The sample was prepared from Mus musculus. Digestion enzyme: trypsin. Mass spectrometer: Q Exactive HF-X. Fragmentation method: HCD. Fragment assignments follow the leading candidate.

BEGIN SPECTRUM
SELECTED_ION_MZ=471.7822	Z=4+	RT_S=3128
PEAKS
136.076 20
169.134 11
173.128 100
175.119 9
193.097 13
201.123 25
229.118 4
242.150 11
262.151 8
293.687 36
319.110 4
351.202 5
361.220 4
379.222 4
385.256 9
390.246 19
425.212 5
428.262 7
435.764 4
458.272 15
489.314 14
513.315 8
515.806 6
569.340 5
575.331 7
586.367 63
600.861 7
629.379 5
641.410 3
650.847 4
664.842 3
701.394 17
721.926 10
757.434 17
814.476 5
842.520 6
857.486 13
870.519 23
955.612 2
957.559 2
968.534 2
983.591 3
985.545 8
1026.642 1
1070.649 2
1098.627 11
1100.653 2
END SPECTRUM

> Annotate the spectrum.
390.246 (y3 +SRK), 489.314 (y4 +V), 586.367 (y5 +P), 293.687 (y5++), 701.394 (y6 +D), 351.202 (y6++), 814.476 (y7 +I), 721.926 (y12++), 201.123 (b2 +TV), 957.559 (b8), 569.340 (y5-NH3), 173.128 (a2), 229.118 (int ID), 242.150 (int LQ), 136.076 (immonium Y)

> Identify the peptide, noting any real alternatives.
1. TVLQYRPVLIDPVSRK | 0.99

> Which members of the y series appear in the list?
y3, y4, y5, y6, y7 and y12.